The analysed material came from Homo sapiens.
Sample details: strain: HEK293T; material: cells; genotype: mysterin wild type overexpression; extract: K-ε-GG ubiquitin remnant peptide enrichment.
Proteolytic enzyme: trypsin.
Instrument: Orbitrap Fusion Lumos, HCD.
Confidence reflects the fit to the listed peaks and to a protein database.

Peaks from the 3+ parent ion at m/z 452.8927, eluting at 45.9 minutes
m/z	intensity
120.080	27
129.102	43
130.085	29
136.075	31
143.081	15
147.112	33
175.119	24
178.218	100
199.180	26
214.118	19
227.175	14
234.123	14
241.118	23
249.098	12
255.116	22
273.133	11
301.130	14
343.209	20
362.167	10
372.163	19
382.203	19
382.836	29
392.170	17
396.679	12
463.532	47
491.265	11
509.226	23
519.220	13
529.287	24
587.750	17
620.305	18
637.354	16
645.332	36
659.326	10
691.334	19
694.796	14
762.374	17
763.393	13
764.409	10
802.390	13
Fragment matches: 175.12: y1 +R, 343.21: y3 +PA, 529.29: y4 +W, 763.39: y6 +PH, 382.20: y6 2+, 136.08: Y immonium
Best match: MK(+114.04)GYPHWPAR, probability 0.99
Elemental formula: C62H89N19O14S; Matched intensity: 15%; Cleavages seen: 4 of 9; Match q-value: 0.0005; Measured neutral mass: 1355.656 Da; Stretches of unproven order: M1-Y4, P5-H6, P8-A9